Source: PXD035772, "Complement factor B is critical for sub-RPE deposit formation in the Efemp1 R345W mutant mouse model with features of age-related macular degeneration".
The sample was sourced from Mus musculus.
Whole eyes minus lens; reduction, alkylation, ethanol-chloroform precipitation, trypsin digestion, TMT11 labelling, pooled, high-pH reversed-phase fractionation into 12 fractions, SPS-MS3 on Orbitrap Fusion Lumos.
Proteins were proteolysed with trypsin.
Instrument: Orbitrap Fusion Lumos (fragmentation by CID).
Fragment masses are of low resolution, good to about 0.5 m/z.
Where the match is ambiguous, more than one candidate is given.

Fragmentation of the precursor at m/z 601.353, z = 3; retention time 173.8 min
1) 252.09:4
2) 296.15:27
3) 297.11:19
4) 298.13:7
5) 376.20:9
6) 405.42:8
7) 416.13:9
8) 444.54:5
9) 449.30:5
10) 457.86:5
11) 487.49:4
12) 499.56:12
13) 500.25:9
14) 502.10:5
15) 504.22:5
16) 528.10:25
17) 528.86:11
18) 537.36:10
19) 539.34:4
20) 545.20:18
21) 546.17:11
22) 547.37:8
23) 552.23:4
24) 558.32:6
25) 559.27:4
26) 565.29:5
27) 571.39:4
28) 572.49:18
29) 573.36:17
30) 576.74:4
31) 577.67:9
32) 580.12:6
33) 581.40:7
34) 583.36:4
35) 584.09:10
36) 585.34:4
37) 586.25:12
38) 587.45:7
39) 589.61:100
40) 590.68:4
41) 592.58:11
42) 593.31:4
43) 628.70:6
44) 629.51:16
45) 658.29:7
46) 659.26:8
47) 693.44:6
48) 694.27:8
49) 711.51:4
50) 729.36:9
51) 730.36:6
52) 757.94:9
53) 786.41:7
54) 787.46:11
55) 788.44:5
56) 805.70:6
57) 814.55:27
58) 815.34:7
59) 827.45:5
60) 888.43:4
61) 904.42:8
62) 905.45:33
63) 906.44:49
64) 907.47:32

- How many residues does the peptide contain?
  11 residues long.

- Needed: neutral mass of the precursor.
  The value is 1801.037 Da, the product of (m/z − 1.00728) and 3.

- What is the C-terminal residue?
  That is arginine (R).

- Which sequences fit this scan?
  [TMT6plex]-EGEIEK[TMT6plex]LQELR
How sure: 99%

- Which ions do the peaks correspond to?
  416.13 -> b2, 545.20 -> y4 or b3, 629.51 -> y8²⁺ or b7²⁺, 693.44 -> b8²⁺, 694.27 -> y9²⁺, 757.94 -> b9²⁺, 787.46 -> b5, 788.44 -> b5 iso1, 814.55 -> b10²⁺

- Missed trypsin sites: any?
  1 left uncut: after K6.

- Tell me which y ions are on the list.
  y9.

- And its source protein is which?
  Cilia- and flagella-associated protein 91 (Cfap91, Q8BRC6), residues 281 to 291.

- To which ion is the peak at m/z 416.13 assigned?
  Peak at m/z 416.13, assigned b2: the first 2 residues (EG), charge 1+.